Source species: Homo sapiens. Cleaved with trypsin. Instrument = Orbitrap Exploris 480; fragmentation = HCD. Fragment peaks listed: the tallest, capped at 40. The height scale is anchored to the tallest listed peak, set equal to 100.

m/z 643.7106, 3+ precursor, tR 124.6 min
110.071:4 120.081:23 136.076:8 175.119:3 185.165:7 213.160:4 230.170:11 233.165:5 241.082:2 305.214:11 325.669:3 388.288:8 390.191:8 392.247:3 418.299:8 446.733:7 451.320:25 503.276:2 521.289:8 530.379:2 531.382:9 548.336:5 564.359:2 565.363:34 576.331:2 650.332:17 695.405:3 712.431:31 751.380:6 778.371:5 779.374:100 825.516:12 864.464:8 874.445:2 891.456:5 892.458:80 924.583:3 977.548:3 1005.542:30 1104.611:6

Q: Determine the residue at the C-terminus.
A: Lysine, symbol K.

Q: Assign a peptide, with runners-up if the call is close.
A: (tmtpro)-SEEELLVIFNK(tmtpro) [secure]

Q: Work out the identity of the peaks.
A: 451.32 (y1 +K(tmtpro)) | 565.36 (y2 +N) | 712.43 (y3 +F) | 825.52 (y4 +I) | 924.58 (y5 +V) | 392.25 (b1 +(tmtpro)-S) | 521.29 (b2 +E) | 650.33 (b3 +E) | 779.37 (b4 +E) | 892.46 (b5 +L) | 1005.54 (b6 +L) | 1104.61 (b7 +V) | 548.34 (y2-NH3) | 695.41 (y3-NH3) | 503.28 (b2-H2O) | 874.45 (b5-H2O) | 751.38 (a4) | 864.46 (a5) | 977.55 (a6) | 185.17 (internal-LV-CO) | 213.16 (internal-LV) | 120.08 (F immonium) | 305.21 (tag ion)